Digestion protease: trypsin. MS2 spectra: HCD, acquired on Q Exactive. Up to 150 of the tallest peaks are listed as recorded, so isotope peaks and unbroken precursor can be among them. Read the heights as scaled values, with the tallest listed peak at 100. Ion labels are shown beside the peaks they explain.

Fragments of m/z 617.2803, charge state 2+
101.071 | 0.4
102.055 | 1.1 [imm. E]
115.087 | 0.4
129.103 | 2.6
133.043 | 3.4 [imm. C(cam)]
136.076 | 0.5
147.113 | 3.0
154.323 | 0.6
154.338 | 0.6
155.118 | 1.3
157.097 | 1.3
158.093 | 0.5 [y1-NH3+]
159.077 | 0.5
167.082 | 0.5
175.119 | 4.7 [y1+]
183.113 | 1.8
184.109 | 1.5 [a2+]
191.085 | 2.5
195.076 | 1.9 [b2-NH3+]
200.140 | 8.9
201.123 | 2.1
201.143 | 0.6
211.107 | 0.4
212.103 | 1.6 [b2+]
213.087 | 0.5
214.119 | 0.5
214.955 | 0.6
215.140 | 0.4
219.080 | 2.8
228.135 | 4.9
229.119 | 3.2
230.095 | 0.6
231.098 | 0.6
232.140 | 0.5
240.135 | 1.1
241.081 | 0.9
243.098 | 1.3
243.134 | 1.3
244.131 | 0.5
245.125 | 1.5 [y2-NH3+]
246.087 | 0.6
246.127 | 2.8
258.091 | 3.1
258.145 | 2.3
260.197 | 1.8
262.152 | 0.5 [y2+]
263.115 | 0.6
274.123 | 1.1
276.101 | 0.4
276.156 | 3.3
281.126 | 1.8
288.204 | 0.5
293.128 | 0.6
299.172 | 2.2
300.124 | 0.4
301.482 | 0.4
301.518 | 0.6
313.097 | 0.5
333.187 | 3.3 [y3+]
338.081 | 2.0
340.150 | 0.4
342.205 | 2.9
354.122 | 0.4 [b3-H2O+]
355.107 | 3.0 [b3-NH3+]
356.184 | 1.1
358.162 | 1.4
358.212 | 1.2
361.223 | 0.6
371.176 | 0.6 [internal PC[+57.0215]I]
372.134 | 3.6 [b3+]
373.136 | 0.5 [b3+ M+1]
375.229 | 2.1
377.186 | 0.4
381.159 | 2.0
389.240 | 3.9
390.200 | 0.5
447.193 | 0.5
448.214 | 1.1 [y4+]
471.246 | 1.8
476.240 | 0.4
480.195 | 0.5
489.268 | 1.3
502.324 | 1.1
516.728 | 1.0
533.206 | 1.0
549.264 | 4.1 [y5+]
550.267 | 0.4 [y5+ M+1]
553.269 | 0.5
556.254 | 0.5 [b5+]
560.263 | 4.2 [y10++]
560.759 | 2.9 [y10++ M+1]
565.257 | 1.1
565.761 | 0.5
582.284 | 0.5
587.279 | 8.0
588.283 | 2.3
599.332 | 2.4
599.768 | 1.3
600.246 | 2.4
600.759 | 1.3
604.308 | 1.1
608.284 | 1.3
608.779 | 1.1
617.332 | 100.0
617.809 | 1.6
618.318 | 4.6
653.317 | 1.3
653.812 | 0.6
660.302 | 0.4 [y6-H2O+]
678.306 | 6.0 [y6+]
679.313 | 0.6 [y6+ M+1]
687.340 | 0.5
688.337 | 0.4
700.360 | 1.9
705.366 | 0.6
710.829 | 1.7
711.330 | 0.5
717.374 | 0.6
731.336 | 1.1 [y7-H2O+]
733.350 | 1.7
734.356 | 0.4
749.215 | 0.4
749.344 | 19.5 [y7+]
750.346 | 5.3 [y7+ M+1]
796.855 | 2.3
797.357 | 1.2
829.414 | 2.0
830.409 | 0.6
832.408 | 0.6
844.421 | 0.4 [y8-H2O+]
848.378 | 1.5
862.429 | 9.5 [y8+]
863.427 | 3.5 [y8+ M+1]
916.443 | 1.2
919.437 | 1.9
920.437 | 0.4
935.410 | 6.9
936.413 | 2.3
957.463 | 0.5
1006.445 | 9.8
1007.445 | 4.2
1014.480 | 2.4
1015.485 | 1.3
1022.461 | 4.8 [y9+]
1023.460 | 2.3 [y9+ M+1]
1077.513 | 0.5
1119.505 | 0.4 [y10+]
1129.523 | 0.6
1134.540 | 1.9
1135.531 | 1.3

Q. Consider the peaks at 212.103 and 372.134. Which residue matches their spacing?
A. A gap of 160.031 fits cysteine (C) with carbamidomethylation, residue mass 160.031.

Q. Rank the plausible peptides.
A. NPC[+57.0215]IAETDASR (99%)

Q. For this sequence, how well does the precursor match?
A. The calculated m/z comes out at 617.2801, for an error of +0.4 ppm.

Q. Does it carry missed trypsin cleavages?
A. No.